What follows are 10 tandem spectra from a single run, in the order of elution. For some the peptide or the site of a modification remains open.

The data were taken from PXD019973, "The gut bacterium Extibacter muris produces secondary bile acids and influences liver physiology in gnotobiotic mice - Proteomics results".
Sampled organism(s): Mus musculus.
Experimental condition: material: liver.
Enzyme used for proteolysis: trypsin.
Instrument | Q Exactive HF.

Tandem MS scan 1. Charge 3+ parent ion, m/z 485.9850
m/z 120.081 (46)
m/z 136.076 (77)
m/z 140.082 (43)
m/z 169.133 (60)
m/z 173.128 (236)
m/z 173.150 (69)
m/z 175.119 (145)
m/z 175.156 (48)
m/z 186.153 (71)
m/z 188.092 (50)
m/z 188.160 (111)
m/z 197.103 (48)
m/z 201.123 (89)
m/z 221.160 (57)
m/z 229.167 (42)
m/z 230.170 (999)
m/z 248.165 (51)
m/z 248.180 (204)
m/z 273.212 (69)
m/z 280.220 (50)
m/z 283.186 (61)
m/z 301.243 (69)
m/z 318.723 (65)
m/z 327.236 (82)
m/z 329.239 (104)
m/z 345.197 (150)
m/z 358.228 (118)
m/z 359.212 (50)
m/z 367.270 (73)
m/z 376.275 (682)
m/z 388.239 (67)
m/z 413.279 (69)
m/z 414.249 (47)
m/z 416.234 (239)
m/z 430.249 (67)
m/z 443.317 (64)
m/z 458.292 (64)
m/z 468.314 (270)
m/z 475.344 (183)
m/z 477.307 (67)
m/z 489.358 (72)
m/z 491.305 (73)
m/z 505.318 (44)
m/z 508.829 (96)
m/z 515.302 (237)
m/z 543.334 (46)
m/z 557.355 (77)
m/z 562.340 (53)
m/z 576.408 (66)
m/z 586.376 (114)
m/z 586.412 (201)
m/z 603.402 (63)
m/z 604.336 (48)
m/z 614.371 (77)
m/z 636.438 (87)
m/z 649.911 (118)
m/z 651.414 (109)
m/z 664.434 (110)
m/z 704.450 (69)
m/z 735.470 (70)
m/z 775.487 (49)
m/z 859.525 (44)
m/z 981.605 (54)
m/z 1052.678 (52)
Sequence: [+229.1629]-VRPVATQVK[+229.1629] - near certain
Fragment matches: y1 at 376.275; y2 at 475.344; y3 at 603.402; y4 at 704.450; y5 at 775.487; b1 at 329.239; b7 at 981.605; b7 2+ at 491.305; y3-NH3 at 586.376; y7-H2O 2+ at 477.307; b2-NH3 at 468.314; b3-NH3 2+ at 283.186; b4-NH3 at 664.434; b5-NH3 at 735.470; a1 at 301.243; cleaved tag at 230.170

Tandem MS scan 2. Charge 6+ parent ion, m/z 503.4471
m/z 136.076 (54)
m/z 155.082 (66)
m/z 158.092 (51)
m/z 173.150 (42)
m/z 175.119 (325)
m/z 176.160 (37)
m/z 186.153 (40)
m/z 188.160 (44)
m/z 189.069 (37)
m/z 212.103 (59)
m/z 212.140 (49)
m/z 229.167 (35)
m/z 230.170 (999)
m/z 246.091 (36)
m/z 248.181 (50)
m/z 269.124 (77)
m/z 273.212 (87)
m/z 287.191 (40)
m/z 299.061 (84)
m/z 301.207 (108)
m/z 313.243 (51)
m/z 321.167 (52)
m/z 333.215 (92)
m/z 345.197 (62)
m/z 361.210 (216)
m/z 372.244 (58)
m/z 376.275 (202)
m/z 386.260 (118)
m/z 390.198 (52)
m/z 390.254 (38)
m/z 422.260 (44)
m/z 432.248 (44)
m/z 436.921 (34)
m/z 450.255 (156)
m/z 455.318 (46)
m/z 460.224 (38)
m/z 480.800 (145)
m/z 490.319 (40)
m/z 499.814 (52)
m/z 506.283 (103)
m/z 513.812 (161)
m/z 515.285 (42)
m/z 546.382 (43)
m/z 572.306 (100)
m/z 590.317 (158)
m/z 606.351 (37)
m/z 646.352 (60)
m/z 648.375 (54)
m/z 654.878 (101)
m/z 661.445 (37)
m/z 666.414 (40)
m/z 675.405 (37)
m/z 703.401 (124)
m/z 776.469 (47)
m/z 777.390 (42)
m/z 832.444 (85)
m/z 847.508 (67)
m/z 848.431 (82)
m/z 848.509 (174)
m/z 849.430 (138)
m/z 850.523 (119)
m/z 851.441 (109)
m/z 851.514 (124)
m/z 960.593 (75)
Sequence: [+229.1629]-MPGGPK[+229.1629]PGGGPGMGAPGGHPK[+229.1629]PPHR - very likely
Fragment matches: y1 at 175.119; y4 at 506.283; y6 at 960.593; y6 2+ at 480.800; y9 2+ at 606.351; y10 2+ at 654.878; y10 3+ at 436.921; b1 at 361.210; b3 at 515.285; b4 at 572.306; b6 2+ at 513.812; y1-NH3 at 158.092; a1 at 333.215; PGG internal at 212.103; GMG internal at 246.091; PGGG internal at 269.124; PGGPK[+229.1629] internal at 666.414; cleaved tag at 230.170

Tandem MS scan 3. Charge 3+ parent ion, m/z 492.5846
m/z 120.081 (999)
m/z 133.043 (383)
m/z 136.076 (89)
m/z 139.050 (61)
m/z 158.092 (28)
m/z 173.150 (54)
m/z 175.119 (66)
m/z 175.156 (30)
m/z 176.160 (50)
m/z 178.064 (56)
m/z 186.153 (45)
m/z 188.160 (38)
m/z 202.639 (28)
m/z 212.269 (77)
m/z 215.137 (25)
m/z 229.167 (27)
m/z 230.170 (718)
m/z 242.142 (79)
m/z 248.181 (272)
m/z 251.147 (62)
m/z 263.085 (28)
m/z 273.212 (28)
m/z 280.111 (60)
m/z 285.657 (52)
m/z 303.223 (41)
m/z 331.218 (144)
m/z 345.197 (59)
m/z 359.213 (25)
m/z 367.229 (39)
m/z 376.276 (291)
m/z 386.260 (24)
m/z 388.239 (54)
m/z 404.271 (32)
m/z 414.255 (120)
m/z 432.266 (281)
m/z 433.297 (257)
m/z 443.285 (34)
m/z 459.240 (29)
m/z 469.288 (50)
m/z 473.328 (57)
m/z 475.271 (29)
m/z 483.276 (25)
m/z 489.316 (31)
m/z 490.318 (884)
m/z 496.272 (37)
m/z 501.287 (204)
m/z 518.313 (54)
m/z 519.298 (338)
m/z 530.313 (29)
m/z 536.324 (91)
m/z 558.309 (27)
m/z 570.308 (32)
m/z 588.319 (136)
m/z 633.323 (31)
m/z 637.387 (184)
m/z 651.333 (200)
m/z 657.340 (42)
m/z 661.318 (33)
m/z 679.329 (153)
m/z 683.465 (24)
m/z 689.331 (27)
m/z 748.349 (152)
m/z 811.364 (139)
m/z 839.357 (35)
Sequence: [+229.1629]-TTSC[+57.0215]C[+57.0215]FGGK[+229.1629] - near certain
Fragment matches: y1 at 376.276; y2 at 433.297; y3 at 490.318; y4 at 637.387; b1 at 331.218; b2 at 432.266; b3 at 519.298; b4 at 679.329; b5 at 839.357; b2-H2O at 414.255; b3-H2O at 501.287; b4-H2O at 661.318; a1 at 303.223; a2 at 404.271; a4 at 651.333; a5 at 811.364; imm(F) at 120.081; imm(C(cam)) at 133.043; cleaved tag at 230.170

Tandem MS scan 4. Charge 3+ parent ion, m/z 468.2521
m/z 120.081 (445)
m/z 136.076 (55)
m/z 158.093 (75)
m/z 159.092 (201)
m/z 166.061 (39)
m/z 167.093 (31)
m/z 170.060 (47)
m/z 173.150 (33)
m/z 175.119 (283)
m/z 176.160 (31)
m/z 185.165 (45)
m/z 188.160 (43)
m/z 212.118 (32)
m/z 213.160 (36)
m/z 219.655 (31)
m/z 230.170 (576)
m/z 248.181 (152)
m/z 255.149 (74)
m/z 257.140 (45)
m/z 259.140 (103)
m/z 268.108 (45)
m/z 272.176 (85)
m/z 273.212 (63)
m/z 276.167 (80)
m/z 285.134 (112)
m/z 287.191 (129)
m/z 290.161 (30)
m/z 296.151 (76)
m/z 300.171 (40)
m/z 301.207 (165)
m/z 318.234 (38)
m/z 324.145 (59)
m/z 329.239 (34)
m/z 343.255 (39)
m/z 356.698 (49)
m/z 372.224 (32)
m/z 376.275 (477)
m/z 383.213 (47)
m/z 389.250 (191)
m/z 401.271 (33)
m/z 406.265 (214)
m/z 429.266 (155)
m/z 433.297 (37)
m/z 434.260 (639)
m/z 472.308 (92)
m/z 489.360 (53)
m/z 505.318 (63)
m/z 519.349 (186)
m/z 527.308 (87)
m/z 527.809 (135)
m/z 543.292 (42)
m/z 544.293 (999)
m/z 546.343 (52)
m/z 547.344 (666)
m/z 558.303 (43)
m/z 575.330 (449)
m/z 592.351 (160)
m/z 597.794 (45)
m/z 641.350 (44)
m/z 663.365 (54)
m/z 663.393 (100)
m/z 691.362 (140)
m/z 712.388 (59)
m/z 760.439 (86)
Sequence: [+229.1629]-AQDFHWLTR - near certain
Fragment matches: y1 at 175.119; y2 at 276.167; y3 at 389.250; y4 at 575.330; y5 at 712.388; y5 2+ at 356.698; b1 at 301.207; b2 at 429.266; b3 at 544.293; b4 at 691.362; y1-NH3 at 158.093; y2-NH3 at 259.140; y3-NH3 at 372.224; y4-NH3 at 558.303; a1 at 273.212; a2 at 401.271; a4 at 663.365; FH-CO internal at 257.140; WL-CO internal at 272.176; FH internal at 285.134; HW-CO internal at 296.151; WL internal at 300.171; HW internal at 324.145; imm(F) at 120.081; imm(W) at 159.092; cleaved tag at 230.170

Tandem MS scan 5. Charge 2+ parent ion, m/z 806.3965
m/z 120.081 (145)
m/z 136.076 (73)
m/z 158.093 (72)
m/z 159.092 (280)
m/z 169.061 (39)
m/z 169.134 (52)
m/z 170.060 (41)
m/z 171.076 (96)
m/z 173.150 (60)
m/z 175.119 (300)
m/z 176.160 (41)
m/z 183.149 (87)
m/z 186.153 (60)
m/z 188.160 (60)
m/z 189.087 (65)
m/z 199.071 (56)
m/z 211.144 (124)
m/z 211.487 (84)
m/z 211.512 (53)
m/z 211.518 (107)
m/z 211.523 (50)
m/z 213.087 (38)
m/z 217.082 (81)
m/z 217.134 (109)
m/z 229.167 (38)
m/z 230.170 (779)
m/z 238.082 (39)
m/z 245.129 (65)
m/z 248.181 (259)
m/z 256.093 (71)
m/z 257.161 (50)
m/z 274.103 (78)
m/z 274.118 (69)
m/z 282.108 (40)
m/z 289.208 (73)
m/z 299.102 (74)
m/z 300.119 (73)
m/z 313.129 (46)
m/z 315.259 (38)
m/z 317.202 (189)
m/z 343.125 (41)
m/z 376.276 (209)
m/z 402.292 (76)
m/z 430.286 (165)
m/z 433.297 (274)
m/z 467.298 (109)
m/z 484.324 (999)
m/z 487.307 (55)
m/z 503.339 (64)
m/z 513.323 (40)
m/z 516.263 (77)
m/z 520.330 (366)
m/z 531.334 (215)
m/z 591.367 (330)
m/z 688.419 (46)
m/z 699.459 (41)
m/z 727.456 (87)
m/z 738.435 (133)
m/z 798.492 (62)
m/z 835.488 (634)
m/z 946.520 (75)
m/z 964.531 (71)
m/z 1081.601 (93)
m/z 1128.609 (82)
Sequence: [+229.1629]-IGSEC[+57.0215]LC[+57.0215]PSGFR - toss-up
Fragment matches: y1 at 175.119; b3 at 487.307; y1-NH3 at 158.093; a1 at 315.259; imm(F) at 120.081; cleaved tag at 230.170

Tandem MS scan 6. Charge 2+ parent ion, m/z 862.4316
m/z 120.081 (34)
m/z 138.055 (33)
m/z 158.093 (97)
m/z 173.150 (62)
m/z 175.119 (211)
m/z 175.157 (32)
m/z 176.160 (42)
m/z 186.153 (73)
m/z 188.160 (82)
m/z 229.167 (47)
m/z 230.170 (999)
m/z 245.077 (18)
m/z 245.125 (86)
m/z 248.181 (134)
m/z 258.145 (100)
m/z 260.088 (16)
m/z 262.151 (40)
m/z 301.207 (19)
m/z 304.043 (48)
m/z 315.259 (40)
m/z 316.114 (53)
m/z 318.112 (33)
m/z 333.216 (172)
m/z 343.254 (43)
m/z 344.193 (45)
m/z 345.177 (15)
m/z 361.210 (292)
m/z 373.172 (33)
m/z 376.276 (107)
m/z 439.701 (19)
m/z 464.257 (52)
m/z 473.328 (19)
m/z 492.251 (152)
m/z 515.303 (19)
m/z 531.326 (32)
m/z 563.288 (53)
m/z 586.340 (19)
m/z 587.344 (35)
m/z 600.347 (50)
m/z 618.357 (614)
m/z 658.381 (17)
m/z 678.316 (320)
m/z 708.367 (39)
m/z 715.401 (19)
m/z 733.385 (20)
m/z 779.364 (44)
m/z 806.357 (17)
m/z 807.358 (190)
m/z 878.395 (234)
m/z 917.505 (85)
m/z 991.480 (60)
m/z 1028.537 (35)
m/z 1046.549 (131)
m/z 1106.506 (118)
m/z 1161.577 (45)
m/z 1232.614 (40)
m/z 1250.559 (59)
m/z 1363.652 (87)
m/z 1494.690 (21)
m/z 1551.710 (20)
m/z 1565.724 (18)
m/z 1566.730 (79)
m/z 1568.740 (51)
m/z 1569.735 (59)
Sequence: [+229.1629]-MMADEALDSGLVSR - near certain
Fragment matches: y1 at 175.119; y2 at 262.151; y5 at 531.326; y6 at 618.357; y7 at 733.385; y9 at 917.505; y10 at 1046.549; y11 at 1161.577; y12 at 1232.614; b1 at 361.210; b2 at 492.251; b3 at 563.288; b4 at 678.316; b5 at 807.358; b6 at 878.395; b7 at 991.480; b8 at 1106.506; b10 at 1250.559; b11 at 1363.652; y1-NH3 at 158.093; y2-NH3 at 245.125; y3-NH3 at 344.193; y6-H2O at 600.347; y10-H2O at 1028.537; a1 at 333.216; a2 at 464.257; a5 at 779.364; DE internal at 245.077; SGL internal at 258.145; DSG internal at 260.088; ADE internal at 316.114; MAD internal at 318.112; LDSG internal at 373.172; cleaved tag at 230.170

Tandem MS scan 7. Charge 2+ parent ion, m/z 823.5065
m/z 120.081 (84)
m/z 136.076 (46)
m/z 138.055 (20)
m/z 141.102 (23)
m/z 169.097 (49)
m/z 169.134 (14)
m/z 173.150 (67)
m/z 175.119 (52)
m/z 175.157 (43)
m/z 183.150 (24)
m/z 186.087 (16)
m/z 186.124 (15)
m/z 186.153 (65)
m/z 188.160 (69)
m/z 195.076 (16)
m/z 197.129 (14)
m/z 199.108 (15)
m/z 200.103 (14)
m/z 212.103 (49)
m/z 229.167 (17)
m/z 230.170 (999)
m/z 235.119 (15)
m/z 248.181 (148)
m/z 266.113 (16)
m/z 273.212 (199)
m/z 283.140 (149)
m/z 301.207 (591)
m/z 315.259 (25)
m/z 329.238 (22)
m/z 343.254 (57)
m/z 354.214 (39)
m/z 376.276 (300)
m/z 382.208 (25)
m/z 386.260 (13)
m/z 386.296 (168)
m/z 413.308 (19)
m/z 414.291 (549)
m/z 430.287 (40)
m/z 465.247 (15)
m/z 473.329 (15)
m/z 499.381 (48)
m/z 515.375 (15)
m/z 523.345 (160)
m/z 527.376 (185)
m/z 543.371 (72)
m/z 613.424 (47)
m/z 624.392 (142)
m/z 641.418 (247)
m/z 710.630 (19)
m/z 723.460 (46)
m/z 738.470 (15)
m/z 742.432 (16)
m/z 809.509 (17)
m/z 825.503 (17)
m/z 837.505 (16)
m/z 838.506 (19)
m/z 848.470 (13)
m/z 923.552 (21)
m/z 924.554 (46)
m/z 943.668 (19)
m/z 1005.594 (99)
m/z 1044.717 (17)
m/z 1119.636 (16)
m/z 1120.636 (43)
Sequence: [+229.1629]-ALINPANVTFK[+229.1629] - near certain
Fragment matches: y1 at 376.276; y2 at 523.345; y3 at 624.392; y4 at 723.460; y5 at 837.505; y7 at 1005.594; y8 at 1119.636; b1 at 301.207; b2 at 414.291; b3 at 527.376; b4 at 641.418; b5 at 738.470; b6 at 809.509; b7 at 923.552; a1 at 273.212; a2 at 386.296; a3 at 499.381; a4 at 613.424; PA-CO internal at 141.102; PA internal at 169.097; AN internal at 186.087; NP internal at 212.103; NPA internal at 283.140; PANV internal at 382.208; imm(F) at 120.081; cleaved tag at 230.170

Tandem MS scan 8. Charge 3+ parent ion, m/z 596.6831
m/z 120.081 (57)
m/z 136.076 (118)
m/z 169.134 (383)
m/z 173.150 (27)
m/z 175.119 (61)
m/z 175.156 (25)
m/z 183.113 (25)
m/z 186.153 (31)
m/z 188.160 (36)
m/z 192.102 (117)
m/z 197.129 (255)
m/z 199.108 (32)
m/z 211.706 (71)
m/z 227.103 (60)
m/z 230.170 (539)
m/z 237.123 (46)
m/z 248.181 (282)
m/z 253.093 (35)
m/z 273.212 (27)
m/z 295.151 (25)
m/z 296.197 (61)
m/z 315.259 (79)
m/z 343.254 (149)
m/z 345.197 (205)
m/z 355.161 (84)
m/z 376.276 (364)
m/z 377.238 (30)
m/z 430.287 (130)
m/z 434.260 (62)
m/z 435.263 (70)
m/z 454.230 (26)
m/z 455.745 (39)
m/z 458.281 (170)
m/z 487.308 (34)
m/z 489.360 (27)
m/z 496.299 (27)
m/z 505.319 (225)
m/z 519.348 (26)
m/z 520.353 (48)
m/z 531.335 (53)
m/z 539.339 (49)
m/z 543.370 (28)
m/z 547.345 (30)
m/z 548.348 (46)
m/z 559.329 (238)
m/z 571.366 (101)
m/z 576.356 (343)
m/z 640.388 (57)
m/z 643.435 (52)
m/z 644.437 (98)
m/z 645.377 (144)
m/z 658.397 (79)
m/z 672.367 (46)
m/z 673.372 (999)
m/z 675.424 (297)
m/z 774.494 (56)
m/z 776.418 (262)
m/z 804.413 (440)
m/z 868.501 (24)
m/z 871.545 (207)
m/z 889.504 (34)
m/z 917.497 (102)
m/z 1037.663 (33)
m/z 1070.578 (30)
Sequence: [+229.1629]-ISENMIPVVAEK[+229.1629] - near certain
Fragment matches: y1 at 376.276; y2 at 505.319; y3 at 576.356; y4 at 675.424; y5 at 774.494; y6 at 871.545; b1 at 343.254; b2 at 430.287; b3 at 559.329; b4 at 673.372; b5 at 804.413; b6 at 917.497; y2-H2O at 487.308; y4-NH3 at 658.397; a1 at 315.259; a3 at 531.335; a4 at 645.377; a5 at 776.418; a6 at 889.504; PV-CO internal at 169.134; PV internal at 197.129; PVV internal at 296.197; cleaved tag at 230.170

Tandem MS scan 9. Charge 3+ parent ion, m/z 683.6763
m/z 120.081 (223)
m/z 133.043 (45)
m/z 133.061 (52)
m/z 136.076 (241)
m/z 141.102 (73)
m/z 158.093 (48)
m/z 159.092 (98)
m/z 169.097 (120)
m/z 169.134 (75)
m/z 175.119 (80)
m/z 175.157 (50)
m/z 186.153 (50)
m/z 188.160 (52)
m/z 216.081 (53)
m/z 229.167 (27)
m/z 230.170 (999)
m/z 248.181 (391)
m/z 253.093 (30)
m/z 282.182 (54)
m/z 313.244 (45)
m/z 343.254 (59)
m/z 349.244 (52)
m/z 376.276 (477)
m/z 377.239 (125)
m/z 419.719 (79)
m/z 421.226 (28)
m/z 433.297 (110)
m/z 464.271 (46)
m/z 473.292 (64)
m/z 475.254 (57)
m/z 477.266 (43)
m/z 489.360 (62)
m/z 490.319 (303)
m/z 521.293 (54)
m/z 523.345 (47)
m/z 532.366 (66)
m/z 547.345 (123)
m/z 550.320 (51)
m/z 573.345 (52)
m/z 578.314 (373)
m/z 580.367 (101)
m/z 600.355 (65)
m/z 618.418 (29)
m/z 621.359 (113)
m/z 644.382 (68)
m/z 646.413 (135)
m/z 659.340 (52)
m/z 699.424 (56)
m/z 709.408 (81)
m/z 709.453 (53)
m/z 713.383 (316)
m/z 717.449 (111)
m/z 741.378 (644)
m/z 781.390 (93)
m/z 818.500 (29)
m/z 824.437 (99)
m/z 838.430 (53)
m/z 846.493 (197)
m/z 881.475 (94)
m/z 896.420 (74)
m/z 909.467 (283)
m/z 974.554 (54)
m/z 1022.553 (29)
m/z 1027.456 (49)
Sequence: [+229.1629]-FSGGYPALMDC[+57.0215]MNK[+229.1629] - very likely
Fragment matches: y1 at 376.276; y2 at 490.319; y3 at 621.359; y4 at 781.390; y5 at 896.420; y6 at 1027.456; b1 at 377.239; b2 at 464.271; b3 at 521.293; b4 at 578.314; b5 at 741.378; b6 at 838.430; b7 at 909.467; b8 at 1022.553; y2-NH3 at 473.292; a1 at 349.244; a4 at 550.320; a5 at 713.383; a7 at 881.475; PA-CO internal at 141.102; PA internal at 169.097; PAL internal at 282.182; imm(F) at 120.081; imm(C(cam)) at 133.043; imm(Y) at 136.076; cleaved tag at 230.170

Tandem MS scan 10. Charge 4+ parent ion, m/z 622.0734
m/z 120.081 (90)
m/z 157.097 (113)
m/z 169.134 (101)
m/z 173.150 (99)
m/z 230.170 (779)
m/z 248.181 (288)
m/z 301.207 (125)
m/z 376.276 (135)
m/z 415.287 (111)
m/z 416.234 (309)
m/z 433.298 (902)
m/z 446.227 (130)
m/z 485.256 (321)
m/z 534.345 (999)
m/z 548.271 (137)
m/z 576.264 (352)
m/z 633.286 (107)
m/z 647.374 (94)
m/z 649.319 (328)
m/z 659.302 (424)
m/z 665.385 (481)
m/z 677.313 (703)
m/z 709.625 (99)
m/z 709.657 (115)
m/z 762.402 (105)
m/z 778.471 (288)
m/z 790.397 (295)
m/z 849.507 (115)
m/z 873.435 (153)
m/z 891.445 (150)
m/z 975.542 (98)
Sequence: [+229.1629]-ADC[+57.0215]TITMADSDLLALMTGK[+229.1629] - near certain
Fragment matches: y1 at 376.276; y2 at 433.298; y3 at 534.345; y4 at 665.385; y5 at 778.471; y6 at 849.507; b1 at 301.207; b2 at 416.234; b3 at 576.264; b4 at 677.313; b5 at 790.397; b6 at 891.445; y2-H2O at 415.287; y4-H2O at 647.374; b4-H2O at 659.302; b6-H2O at 873.435; a3 at 548.271; a4 at 649.319; a5 at 762.402; cleaved tag at 230.170